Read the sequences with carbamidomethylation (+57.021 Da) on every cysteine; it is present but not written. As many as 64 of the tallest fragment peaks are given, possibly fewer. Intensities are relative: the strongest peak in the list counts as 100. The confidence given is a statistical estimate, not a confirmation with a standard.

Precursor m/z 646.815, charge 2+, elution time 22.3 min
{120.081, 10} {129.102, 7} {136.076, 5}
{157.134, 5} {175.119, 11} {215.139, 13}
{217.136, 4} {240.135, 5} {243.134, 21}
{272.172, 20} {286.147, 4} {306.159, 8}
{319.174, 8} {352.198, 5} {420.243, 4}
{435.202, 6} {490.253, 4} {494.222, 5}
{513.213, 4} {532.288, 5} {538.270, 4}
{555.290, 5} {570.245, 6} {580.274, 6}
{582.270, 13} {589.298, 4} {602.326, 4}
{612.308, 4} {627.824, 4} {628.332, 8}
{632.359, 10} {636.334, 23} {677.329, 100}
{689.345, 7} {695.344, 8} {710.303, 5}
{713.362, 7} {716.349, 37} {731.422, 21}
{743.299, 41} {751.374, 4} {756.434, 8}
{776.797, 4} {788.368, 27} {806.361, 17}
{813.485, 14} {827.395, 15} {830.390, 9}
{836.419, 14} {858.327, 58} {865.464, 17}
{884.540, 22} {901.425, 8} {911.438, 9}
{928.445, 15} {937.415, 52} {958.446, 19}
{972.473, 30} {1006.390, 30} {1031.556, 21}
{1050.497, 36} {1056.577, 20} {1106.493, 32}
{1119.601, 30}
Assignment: LEIMEPCSSVK
Reliability: 99%
Molecular formula: C54H93N13O19S2
Theoretical neutral mass: 1291.6152 Da
Cleavages seen: 6 of 10
Order taken from the database: L1-E2, S8-K11
Annotated peaks:
{120.081, 10} [?] {129.102, 7} [y1-H2O] {136.076, 5} [?]
{157.134, 5} [?] {175.119, 11} [?] {215.139, 13} [a2]
{217.136, 4} [?] {240.135, 5} [?] {243.134, 21} [b2]
{272.172, 20} [?] {286.147, 4} [?] {306.159, 8} [?]
{319.174, 8} [?] {352.198, 5} [?] {420.243, 4} [y4]
{435.202, 6} [?] {490.253, 4} [?] {494.222, 5} [?]
{513.213, 4} [?] {532.288, 5} [?] {538.270, 4} [?]
{555.290, 5} [?] {570.245, 6} [?] {580.274, 6} [y5]
{582.270, 13} [?] {589.298, 4} [?] {602.326, 4} [?]
{612.308, 4} [?] {627.824, 4} [?] {628.332, 8} [?]
{632.359, 10} [?] {636.334, 23} [?] {677.329, 100} [y6]
{689.345, 7} [?] {695.344, 8} [b6-H2O] {710.303, 5} [?]
{713.362, 7} [b6] {716.349, 37} [?] {731.422, 21} [?]
{743.299, 41} [?] {751.374, 4} [?] {756.434, 8} [?]
{776.797, 4} [?] {788.368, 27} [y7-H2O] {806.361, 17} [y7]
{813.485, 14} [?] {827.395, 15} [?] {830.390, 9} [?]
{836.419, 14} [?] {858.327, 58} [?] {865.464, 17} [?]
{884.540, 22} [?] {901.425, 8} [?] {911.438, 9} [?]
{928.445, 15} [?] {937.415, 52} [y8] {958.446, 19} [?]
{972.473, 30} [?] {1006.390, 30} [?] {1031.556, 21} [?]
{1050.497, 36} [y9] {1056.577, 20} [?] {1106.493, 32} [?]
{1119.601, 30} [?]

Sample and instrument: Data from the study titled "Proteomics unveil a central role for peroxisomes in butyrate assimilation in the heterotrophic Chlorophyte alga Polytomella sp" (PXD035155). Organism: Polytomella sp. SAG 198.80. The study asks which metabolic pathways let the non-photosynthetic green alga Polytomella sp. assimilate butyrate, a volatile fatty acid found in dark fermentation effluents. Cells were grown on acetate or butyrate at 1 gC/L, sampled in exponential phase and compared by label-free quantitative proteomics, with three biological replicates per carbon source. Conditions of this sample: strain: SAG 198.80; material: cells; medium: HBP medium with butyrate (1 gC/L); time: exponential growth phase. The enzyme used for digestion was trypsin. MS instrument: Q Exactive HF.